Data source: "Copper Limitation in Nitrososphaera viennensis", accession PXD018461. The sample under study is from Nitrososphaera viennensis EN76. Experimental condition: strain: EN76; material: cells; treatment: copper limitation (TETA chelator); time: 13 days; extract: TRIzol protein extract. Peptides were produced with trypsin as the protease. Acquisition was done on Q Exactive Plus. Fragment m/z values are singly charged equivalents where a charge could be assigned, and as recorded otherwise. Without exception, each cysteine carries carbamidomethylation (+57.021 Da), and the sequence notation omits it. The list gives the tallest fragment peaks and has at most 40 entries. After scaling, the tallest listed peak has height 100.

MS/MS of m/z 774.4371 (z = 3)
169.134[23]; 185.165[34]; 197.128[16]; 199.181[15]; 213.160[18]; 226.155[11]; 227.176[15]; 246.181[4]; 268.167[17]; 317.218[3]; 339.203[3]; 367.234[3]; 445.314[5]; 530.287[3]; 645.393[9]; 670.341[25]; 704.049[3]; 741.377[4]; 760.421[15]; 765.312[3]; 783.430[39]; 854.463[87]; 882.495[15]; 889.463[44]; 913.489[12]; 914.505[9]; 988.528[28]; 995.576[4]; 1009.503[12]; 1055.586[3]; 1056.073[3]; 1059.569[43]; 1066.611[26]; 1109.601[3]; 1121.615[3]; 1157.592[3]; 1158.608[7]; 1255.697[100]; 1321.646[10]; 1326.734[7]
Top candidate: LVPKDSELLAPVAVEDAEKAVK
Est. probability: 0.99
Monoisotopic mass: 2320.2890 Da
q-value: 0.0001
Precursor neutral mass: 2320.289 Da
Peak identities: 246.181 [y2 +VK], 317.218 [y3 +A], 445.314 [y4 +K], 645.393 [y6 +AE], 760.421 [y7 +D], 889.463 [y8 +E], 988.528 [y9 +V], 1059.569 [y10 +A], 530.287 [y10^2], 1255.697 [y12 +PV], 1326.734 [y13 +A], 213.160 [b2 +LV], 882.495 [b8], 995.576 [b9 +L], 1066.611 [b10 +A], 268.167 [b5-18^2], 185.165 [a2], 169.134 [VP-28 internal], 197.128 [VP internal], 199.181 [LL-28 internal], 226.155 [PK internal], 227.176 [LL internal], 339.203 [APVA internal], 367.234 [PVAV internal], 670.341 [PKDSEL internal]